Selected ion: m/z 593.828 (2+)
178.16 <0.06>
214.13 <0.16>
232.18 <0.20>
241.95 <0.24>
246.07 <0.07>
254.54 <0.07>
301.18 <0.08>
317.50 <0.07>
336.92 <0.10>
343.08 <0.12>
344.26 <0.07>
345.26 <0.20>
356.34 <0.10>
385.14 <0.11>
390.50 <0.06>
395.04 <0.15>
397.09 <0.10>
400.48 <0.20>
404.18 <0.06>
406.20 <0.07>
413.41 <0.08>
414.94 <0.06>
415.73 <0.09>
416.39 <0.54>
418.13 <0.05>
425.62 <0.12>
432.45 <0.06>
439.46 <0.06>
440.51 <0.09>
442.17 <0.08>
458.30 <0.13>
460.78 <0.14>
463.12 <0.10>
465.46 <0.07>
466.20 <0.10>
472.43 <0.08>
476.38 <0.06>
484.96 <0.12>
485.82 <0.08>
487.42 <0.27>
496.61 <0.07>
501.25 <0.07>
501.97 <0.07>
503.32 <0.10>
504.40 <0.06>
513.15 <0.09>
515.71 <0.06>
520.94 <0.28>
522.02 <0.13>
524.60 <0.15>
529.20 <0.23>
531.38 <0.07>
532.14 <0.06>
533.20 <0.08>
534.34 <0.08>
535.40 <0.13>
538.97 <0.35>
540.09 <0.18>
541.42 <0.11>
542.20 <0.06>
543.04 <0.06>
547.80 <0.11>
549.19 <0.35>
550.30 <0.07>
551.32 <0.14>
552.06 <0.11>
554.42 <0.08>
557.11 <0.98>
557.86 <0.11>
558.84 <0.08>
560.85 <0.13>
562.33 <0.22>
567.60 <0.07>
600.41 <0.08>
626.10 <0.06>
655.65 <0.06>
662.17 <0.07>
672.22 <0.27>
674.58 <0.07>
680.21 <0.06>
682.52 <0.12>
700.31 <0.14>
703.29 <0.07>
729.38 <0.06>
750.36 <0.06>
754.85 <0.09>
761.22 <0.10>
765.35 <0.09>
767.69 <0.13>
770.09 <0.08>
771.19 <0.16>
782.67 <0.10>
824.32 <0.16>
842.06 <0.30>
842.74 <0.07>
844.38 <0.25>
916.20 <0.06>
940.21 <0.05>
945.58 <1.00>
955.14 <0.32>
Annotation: [(232.18, "y_2 +GR"), (345.26, "y_3 +L"), (416.39, "y_4 +A"), (487.42, "y_5 +A"), (600.41, "y_6 +L"), (729.38, "y_7 +E"), (844.38, "y_8 +D"), (945.58, "y_9 +T"), (241.95, "b_2 +[Carbamidomethyl]-AL"), (343.08, "b_3 +T"), (458.30, "b_4 +D"), (700.31, "b_6 +EL"), (771.19, "b_7 +A"), (824.32, "b_8-H2O"), (214.13, "a_2 or y_2-H2O")]
Matches:
1. [Carbamidomethyl]-ALTDELAALGR 70%
Observed mass: 1185.641 Da

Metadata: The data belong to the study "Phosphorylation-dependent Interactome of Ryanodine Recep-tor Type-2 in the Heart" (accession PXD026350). Material from Mus musculus was analysed. Conditions of this sample: material: heart ventricle lysate. Cleavage enzyme: trypsin. Acquisition details: instrument LTQ Orbitrap Discovery, fragmentation CID. The fragment scans are low resolution (about ±0.5 m/z).